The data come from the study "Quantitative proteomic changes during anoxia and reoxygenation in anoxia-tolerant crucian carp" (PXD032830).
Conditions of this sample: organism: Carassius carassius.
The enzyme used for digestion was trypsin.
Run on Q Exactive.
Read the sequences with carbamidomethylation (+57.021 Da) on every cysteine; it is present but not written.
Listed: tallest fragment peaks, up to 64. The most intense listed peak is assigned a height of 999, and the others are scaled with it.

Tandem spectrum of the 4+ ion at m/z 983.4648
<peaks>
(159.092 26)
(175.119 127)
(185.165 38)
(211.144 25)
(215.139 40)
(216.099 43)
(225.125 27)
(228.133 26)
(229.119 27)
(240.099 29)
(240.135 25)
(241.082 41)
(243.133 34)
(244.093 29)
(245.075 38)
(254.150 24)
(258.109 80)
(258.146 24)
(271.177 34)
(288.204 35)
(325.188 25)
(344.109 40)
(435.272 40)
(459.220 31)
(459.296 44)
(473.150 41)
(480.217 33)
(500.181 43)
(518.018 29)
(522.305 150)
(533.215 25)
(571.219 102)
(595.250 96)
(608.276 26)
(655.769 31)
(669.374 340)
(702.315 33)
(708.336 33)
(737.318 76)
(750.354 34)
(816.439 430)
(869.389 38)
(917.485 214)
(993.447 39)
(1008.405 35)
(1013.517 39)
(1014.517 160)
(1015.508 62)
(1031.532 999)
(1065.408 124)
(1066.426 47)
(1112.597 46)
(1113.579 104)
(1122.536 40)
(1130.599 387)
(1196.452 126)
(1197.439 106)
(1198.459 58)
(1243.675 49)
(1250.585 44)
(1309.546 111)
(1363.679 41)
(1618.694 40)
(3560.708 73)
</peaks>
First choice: (ac)-GDEEEKYDGMLLAMAQQHEGGVQELVNTFFSFLR 90%
Modifications: acetylation on the N-terminus
Theoretical neutral mass: 3929.8240 Da
Matched intensity: 70%
Bonds covered: 14 of 33
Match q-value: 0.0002
Neutral mass: 3929.830 Da
Order not fixed by the main ion series: G1-E3, E5-G9, L11-E24
Assigned peaks: y(8) = 1031.53, y(6) = 816.44, y(9) = 1130.60, y(5) = 669.37, y(7) = 917.49, y(8)-17 = 1014.52, y(4) = 522.31, y(1) = 175.12, b(10) = 1196.45, b(9) = 1065.41, y(9)-17 = 1113.58, internal QE = 258.11, y(10) = 1243.68, y(9)-18 = 1112.60, internal NT = 216.10, b(4) = 473.15, b(3) = 344.11, y(3) = 435.27, internal EL-28 = 215.14, internal DE = 245.08, y(2) = 288.20, y(2)-17 = 271.18, internal EL = 243.13, internal QE-18 = 240.10, internal EGG = 244.09, internal EL-18 = 225.13, internal VQ = 228.13, internal EK-18 = 240.14, internal EK = 258.15